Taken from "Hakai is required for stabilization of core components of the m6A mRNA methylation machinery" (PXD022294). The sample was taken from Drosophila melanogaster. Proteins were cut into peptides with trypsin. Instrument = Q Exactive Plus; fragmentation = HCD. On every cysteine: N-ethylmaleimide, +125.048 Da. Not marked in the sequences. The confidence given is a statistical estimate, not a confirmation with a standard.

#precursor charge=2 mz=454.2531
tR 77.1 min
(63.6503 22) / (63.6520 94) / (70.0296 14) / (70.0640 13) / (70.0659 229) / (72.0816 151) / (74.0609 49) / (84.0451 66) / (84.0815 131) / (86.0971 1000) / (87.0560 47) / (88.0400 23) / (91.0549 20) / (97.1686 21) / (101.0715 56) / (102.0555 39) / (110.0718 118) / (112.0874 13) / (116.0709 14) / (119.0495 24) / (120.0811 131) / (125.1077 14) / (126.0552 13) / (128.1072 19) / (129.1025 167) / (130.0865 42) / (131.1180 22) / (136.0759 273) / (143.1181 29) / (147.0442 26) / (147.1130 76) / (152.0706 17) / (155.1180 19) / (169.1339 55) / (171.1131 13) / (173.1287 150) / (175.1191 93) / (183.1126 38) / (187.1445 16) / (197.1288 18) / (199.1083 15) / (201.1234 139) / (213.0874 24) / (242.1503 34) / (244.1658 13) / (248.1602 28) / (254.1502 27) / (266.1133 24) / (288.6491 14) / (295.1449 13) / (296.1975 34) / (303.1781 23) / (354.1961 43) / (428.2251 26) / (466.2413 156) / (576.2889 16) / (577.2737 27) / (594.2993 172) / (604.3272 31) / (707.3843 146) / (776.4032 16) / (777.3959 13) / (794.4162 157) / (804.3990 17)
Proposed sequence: LSLQYQR (0.99)
PTMs: none; Chemical formula: C40H66N12O12; Calculated mass: 906.4923 Da; Share of listed intensity explained: 58%; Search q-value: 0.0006; Species: Drosophila melanogaster; Precursor neutral mass: 906.492 Da
Annotation:
imm. Q-NH3: 84.0451
imm. L/I: 86.0971
imm. Q: 101.0715
imm. R-NH3: 112.0874
imm. Y: 136.0759
a2: 173.1287
y1: 175.1191
b2-H2O: 183.1126
b2: 201.1234
int(LQ): 242.1503
b3-H2O: 296.1975
y2: 303.1781
y5^2+: 354.1961
y3: 466.2413
y4-H2O: 576.2889
y4-NH3: 577.2737
y4: 594.2993
y5: 707.3843
y6-H2O: 776.4032
y6-NH3: 777.3959
y6: 794.4162